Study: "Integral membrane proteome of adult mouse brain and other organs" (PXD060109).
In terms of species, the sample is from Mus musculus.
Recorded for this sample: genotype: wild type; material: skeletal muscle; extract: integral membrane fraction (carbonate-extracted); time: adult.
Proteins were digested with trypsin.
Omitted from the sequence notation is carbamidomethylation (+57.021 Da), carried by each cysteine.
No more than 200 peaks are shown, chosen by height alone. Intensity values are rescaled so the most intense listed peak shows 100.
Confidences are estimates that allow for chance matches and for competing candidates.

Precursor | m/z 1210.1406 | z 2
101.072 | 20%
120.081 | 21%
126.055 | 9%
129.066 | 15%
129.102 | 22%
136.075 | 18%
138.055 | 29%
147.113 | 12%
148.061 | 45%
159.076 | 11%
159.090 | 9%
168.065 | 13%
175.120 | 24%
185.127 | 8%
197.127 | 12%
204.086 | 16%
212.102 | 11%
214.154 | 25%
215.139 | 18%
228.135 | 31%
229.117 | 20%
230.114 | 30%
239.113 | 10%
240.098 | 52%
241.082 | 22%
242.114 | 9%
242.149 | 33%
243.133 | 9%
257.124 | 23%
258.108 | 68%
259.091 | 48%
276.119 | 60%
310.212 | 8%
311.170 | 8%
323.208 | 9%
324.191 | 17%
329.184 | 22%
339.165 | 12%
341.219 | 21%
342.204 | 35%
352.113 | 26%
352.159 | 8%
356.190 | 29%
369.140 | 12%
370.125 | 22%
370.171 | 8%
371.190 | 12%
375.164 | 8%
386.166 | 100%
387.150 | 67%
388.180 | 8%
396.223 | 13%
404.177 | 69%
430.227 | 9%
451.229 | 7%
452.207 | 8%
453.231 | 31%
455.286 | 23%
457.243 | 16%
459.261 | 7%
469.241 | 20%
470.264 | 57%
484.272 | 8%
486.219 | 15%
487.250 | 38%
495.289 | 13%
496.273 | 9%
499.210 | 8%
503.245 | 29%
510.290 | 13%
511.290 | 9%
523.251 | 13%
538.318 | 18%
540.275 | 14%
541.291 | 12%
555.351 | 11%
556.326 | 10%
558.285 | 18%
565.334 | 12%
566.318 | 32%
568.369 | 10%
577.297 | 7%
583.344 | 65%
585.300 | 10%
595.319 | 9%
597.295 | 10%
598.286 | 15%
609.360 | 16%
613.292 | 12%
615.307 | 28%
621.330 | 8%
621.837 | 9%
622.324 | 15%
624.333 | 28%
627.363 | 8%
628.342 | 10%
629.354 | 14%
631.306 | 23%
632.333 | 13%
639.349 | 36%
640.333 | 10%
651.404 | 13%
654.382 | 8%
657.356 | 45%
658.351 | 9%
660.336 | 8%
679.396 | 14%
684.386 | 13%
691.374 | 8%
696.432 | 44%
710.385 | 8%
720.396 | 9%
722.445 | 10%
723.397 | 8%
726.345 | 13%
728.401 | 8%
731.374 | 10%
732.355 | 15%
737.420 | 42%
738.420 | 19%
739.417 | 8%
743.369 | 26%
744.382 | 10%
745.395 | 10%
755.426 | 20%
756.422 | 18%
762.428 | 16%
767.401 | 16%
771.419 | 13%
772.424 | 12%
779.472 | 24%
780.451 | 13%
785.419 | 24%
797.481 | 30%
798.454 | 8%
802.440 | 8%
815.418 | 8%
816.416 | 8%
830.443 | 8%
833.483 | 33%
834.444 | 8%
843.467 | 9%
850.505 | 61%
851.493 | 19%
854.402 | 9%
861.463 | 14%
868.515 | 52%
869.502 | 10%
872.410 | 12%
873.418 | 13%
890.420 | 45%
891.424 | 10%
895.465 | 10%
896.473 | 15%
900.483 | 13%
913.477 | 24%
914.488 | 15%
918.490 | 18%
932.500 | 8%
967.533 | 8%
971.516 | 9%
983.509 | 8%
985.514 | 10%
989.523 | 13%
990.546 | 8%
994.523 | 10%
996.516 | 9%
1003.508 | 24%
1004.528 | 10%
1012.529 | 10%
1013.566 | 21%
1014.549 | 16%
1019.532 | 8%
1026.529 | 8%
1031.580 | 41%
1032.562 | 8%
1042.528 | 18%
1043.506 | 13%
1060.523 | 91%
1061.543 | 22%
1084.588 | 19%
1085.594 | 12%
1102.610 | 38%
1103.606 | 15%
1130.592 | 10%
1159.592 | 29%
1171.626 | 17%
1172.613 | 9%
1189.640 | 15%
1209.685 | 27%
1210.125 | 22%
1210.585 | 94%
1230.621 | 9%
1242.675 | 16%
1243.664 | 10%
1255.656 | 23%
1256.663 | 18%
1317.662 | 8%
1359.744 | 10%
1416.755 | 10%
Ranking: {"QIVEILTAYASAVGIGTTQVQQE": 0.99}
Modifications: none | Chemical formula: C106H175N27O37 | Error: +1.0 ppm | Explained intensity: 51% | Cleavages seen: 20 of 22 | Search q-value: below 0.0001 | Protein's organism: Mus musculus | Precursor neutral mass: 2418.267 Da
Labelled peaks: y1+ +E (148.061), y2+ +Q (276.119), y3+ +Q (404.177), y4+ +V (503.245), y5+ +Q (631.306), y6+ +T (732.355), y8+ +GT (890.420), y9+ +I (1003.508), y10+ +G (1060.523), y11+ +V (1159.592), y12+ +A (1230.621), y13+ +S (1317.662), b2+ +QI (242.149), b3+ +V (341.219), b4+ +E (470.264), b5+ +I (583.344), b6+ +L (696.432), b7+ +T (797.481), b8+ +A (868.515), b9+ +Y (1031.580), b10+ +A (1102.610), b11+ +S (1189.640), b13+ +AV (1359.744), b14+ +G (1416.755), y2-H2O+ (258.108), y2-NH3+ (259.091), y3-H2O+ (386.166), y3-NH3+ (387.150), y4-NH3+ (486.219), y5-H2O+ (613.292), y8-H2O+ (872.410), y10-H2O+ (1042.528), y10-NH3+ (1043.506), b3-H2O+ (323.208), b3-NH3+ (324.191), b4-NH3+ (453.231), b5-H2O+ (565.334), b5-NH3+ (566.318), b6-NH3+ (679.396), b7-H2O+ (779.472), b7-NH3+ (780.451), b8-H2O+ (850.505), b8-NH3+ (851.493), b9-H2O+ (1013.566), b9-NH3+ (1014.549), b10-H2O+ (1084.588), b11-H2O+ (1171.626), b11-NH3+ (1172.613), b12-H2O+ (1242.675), a1+ (101.072), a2+ (214.154), a5+ (555.351), internal AS (159.076), internal LT-H2O (197.127), internal TQ-H2O (212.102), internal LT (215.139), internal QV (228.135), internal VE (229.117), internal TQ (230.114), internal EI (243.133), internal QQ (257.124), internal TQV-H2O (311.170), internal TQV (329.184), internal IVE (342.204), internal GTTQ (388.180), internal TTQV (430.227), internal IVEI (455.286), internal TQVQ (457.243), Y immonium (136.075), y8-H2O+ 13C (873.418), y8+ 13C (891.424), b10-H2O+ 13C (1085.594), b10+ 13C (1103.606)